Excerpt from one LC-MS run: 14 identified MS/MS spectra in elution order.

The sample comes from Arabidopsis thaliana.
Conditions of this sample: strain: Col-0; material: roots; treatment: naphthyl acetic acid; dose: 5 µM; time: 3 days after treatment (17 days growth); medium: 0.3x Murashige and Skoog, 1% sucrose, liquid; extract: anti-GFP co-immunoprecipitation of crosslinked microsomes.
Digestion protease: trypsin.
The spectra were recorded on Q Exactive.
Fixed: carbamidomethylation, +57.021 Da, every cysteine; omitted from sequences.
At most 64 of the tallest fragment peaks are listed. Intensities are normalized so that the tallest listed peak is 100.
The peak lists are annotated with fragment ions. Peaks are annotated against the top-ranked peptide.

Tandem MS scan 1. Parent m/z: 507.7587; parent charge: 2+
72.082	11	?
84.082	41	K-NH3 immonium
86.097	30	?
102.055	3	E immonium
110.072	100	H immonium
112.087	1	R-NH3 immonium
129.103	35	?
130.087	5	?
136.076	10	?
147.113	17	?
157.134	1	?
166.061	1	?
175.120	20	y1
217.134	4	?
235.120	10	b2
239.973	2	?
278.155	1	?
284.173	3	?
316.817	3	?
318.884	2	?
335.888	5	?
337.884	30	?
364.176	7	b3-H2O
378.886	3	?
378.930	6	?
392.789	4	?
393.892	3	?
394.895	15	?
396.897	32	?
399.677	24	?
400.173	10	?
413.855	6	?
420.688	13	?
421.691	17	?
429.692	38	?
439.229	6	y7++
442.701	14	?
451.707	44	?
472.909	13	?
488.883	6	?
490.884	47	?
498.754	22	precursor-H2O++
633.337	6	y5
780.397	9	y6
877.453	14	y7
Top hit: HPFNESKR
Certainty: very strong, 99%
Calculated mass: 1013.5043 Da
Explained intensity: 34%
Bonds covered: 4 of 7
Measured neutral mass: 1013.503 Da

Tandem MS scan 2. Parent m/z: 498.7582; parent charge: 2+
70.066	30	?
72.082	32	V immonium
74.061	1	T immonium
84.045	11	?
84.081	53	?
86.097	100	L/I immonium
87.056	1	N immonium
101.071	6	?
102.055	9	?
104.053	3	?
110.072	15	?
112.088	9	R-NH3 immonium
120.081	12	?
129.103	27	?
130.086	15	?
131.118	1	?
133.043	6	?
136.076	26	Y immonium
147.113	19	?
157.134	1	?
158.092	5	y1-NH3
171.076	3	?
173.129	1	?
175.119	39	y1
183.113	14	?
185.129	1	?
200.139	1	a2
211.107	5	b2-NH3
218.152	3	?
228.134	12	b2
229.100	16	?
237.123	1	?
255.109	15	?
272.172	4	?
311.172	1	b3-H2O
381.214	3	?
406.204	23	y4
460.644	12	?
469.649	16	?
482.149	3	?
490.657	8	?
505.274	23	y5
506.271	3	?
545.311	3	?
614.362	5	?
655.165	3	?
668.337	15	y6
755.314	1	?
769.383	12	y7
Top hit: LNTYVGSSR
Certainty: very strong, 99%
Calculated mass: 995.5036 Da
Explained intensity: 48%
Bonds covered: 5 of 8
Measured neutral mass: 995.502 Da

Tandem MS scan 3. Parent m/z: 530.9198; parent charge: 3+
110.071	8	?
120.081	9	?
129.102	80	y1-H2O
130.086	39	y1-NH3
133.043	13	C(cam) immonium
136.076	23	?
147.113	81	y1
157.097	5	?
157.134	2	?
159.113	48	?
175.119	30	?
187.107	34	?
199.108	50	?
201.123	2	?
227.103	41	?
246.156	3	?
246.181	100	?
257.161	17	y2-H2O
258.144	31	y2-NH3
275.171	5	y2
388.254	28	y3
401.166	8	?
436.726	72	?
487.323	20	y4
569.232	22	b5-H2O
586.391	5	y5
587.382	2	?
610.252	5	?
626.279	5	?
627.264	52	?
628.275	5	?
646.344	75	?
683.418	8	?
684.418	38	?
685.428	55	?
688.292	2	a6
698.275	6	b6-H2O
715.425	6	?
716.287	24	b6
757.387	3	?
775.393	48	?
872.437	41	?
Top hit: EGRDEECEVVLQK
Certainty: very strong, 99%
Calculated mass: 1589.7355 Da
Explained intensity: 32%
Bonds covered: 6 of 12
Measured neutral mass: 1589.738 Da

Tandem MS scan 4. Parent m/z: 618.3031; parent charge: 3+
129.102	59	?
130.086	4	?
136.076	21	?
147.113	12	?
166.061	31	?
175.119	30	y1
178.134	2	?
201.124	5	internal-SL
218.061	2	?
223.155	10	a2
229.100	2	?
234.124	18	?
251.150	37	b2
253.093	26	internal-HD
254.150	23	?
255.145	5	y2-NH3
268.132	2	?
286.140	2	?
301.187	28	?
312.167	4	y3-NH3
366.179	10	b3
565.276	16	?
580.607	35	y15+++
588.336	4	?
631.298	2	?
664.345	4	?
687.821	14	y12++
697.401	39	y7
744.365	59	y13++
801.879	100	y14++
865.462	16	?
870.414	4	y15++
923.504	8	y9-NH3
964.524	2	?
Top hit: IHDLNCCSRPSLAGPR
Certainty: strong, 90%
Calculated mass: 1851.8832 Da
Explained intensity: 61%
Bonds covered: 6 of 15
Measured neutral mass: 1851.887 Da

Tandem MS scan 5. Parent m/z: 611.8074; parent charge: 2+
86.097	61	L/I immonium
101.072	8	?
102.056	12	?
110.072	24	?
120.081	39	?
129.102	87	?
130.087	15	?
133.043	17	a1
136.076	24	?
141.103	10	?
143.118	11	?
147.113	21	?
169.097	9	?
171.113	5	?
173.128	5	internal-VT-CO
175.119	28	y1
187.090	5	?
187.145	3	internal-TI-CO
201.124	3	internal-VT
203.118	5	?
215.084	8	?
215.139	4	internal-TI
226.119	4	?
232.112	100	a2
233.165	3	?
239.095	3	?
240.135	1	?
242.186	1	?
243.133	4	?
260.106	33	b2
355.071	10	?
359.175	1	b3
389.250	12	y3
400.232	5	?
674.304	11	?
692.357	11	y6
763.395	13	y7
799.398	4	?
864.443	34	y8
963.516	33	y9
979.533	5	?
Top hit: CVVTASTDTIR
Certainty: very strong, 99%
Calculated mass: 1221.6023 Da
Explained intensity: 52%
Bonds covered: 6 of 10
Measured neutral mass: 1221.600 Da

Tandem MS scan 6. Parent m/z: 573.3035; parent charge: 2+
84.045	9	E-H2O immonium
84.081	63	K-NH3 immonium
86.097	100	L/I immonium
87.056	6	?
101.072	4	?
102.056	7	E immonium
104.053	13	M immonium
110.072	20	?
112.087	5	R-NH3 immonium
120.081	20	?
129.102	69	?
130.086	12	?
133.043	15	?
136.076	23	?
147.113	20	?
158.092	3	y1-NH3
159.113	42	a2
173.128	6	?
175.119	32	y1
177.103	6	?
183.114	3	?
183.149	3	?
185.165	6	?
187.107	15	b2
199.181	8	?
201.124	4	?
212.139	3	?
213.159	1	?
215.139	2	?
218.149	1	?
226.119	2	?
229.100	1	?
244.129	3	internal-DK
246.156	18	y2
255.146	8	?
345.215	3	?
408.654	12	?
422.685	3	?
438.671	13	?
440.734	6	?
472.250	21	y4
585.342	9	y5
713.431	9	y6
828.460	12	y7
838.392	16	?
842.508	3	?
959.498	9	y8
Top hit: SVMDKLPEAR
Certainty: very strong, 99%
Calculated mass: 1144.5910 Da
Explained intensity: 55%
Bonds covered: 7 of 9
Measured neutral mass: 1144.592 Da

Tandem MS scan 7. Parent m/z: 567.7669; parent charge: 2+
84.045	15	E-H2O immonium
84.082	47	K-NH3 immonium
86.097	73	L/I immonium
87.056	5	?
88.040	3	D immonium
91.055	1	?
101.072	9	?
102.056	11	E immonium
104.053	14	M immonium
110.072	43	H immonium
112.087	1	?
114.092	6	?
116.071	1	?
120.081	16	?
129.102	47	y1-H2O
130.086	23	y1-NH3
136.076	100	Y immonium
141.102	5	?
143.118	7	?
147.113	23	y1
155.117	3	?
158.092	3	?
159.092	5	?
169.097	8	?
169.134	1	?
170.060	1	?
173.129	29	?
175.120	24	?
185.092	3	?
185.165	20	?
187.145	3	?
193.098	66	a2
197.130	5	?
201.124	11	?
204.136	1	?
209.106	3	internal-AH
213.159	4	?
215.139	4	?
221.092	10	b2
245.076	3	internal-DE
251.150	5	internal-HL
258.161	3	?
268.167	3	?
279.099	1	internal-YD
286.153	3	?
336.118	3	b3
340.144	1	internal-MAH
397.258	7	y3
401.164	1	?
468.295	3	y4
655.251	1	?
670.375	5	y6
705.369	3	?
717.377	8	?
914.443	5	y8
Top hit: GYDEAMAHLK
Certainty: very strong, 99%
Calculated mass: 1133.5175 Da
Explained intensity: 72%
Bonds covered: 6 of 9
Measured neutral mass: 1133.519 Da

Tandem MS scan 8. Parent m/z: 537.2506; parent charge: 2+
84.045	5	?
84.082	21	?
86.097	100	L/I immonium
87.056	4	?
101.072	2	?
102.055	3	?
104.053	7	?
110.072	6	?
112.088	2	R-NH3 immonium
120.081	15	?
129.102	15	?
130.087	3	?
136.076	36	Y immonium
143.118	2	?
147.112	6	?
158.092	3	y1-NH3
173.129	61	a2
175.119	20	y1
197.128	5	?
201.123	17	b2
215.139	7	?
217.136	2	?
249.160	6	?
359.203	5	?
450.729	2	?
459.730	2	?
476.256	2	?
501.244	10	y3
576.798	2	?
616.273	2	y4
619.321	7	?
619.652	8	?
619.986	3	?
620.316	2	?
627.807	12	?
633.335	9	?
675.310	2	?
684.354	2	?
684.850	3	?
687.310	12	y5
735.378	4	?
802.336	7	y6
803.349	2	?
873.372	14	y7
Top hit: SLADADYYR
Certainty: very strong, 99%
Calculated mass: 1072.4825 Da
Explained intensity: 62%
Bonds covered: 6 of 8
Measured neutral mass: 1072.487 Da

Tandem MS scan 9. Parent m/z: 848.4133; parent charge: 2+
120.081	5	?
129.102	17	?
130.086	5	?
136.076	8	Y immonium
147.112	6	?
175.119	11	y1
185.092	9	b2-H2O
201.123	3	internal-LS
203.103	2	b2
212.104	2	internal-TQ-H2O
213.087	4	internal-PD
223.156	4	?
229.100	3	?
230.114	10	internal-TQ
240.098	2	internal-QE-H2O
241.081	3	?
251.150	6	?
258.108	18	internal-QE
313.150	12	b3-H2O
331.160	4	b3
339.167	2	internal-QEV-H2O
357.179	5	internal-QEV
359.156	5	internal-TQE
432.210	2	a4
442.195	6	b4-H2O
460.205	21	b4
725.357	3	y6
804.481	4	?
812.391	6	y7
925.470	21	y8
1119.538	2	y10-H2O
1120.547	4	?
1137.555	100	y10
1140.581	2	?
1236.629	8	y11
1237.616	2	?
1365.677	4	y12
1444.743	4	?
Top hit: TTQEVPDLSASQTYR
Certainty: very strong, 99%
Calculated mass: 1694.8111 Da
Explained intensity: 81%
Bonds covered: 8 of 14
Measured neutral mass: 1694.812 Da

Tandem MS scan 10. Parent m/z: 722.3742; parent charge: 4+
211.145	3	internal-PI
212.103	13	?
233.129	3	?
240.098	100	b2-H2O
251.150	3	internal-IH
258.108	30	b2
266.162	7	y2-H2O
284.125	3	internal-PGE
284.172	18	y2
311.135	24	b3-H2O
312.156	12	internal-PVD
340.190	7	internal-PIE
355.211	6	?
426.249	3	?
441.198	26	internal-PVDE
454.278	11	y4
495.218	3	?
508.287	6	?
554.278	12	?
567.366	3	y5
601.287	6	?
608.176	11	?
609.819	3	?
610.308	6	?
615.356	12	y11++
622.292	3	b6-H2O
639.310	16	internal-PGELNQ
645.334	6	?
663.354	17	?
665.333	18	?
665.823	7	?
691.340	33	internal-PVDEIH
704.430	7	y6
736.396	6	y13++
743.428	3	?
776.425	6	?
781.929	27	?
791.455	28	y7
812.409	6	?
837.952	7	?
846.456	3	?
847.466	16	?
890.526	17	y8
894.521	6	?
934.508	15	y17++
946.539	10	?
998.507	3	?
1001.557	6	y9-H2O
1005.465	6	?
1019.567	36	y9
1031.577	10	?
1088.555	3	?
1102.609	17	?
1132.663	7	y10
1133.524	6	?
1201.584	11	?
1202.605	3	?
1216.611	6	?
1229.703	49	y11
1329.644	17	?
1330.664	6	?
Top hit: EQAPVDEIHPGELNQPIEVSHLAVHK
Certainty: strong, 90%
Calculated mass: 2885.4672 Da
Explained intensity: 62%
Bonds covered: 12 of 25
Measured neutral mass: 2885.468 Da
Probably mixed in: CTGCELGGDSGVEPYTVAHNQLLAHAK (4+), giving y3 at 355.211 | y4 at 426.249 | y8 at 894.521 | y9 at 1031.577 | y10 at 1102.609

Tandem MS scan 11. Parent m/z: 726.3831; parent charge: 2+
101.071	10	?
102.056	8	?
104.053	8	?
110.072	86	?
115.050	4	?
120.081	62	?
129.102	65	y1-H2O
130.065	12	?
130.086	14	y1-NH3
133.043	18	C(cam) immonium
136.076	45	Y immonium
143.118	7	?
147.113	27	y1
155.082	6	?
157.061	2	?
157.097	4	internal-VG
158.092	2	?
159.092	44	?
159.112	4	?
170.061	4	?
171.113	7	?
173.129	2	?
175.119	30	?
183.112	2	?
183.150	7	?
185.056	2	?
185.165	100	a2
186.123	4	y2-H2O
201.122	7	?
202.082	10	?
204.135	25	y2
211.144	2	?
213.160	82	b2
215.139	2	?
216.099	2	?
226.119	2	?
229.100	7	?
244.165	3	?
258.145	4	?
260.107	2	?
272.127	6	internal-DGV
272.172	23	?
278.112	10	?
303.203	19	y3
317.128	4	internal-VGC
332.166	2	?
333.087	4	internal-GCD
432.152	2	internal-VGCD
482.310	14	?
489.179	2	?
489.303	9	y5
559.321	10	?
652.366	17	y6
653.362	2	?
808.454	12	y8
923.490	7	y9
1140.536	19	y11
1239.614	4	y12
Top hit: VLVGCDGVYSVVGK
Certainty: very strong, 99%
Calculated mass: 1450.7490 Da
Explained intensity: 54%
Bonds covered: 9 of 13
Measured neutral mass: 1450.752 Da

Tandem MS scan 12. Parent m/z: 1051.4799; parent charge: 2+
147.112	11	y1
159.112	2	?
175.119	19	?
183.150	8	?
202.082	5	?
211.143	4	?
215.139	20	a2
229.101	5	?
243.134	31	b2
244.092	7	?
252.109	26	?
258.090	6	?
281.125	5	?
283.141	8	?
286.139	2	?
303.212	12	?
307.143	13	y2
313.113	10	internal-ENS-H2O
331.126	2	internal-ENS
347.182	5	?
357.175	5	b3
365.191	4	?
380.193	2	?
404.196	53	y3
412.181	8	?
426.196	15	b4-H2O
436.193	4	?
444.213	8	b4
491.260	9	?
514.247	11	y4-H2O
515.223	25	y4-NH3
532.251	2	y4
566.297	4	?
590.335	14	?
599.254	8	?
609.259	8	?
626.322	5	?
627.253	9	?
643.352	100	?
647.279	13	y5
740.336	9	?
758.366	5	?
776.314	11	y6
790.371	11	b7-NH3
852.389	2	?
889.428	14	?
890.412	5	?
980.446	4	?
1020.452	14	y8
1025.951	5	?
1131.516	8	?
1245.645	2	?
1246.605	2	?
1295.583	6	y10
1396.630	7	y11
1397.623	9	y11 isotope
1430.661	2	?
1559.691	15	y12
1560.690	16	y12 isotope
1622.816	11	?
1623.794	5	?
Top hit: IENSVYTFQMLEDQPCK
Certainty: very strong, 99%
Calculated mass: 2100.9496 Da
Explained intensity: 46%
Bonds covered: 13 of 16
Measured neutral mass: 2100.945 Da

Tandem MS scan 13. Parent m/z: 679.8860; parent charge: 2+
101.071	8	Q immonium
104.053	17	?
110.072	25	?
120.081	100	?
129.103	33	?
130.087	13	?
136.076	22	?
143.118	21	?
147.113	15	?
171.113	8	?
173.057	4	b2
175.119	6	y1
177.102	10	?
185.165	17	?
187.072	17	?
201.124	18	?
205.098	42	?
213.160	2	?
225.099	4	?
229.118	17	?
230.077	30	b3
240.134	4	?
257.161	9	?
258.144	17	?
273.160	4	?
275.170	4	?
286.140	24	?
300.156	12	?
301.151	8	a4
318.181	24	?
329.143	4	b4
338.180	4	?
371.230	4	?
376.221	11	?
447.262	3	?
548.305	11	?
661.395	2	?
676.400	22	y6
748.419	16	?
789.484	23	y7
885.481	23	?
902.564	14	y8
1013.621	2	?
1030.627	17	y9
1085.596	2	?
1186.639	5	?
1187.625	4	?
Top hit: DGGVQLLSTLLSR
Certainty: very strong, 99%
Calculated mass: 1357.7565 Da
Explained intensity: 19%
Bonds covered: 7 of 12
Measured neutral mass: 1357.757 Da
Probably mixed in: FGIVEGLMTTVHSITATQK (3+), giving y1 at 147.113 | b2 at 205.098 | y2 at 275.170 | b3 at 318.181 | y3 at 376.221 | y5 at 548.305 | y7 at 748.419 | y8 at 885.481 | y10 at 1085.596 | y11 at 1186.639

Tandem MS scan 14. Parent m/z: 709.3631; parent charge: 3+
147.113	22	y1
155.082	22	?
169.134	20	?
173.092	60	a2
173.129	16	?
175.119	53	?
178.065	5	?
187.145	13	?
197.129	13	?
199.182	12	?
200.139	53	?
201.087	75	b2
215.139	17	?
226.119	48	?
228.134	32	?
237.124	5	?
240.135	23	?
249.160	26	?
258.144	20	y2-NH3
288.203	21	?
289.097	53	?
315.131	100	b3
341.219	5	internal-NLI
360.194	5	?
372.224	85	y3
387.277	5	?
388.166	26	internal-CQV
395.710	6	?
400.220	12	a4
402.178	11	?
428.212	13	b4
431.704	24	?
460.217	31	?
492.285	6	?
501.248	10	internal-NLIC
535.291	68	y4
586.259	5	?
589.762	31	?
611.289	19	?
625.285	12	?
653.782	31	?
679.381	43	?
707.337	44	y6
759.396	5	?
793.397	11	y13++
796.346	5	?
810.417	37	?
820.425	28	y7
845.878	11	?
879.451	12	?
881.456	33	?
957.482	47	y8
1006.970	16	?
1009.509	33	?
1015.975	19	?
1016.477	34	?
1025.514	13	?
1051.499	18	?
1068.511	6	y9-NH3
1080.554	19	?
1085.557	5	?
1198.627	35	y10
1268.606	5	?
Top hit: AENLICQVLQHLGDYPQK
Certainty: very strong, 99%
Calculated mass: 2125.0626 Da
Explained intensity: 42%
Bonds covered: 11 of 17
Measured neutral mass: 2125.067 Da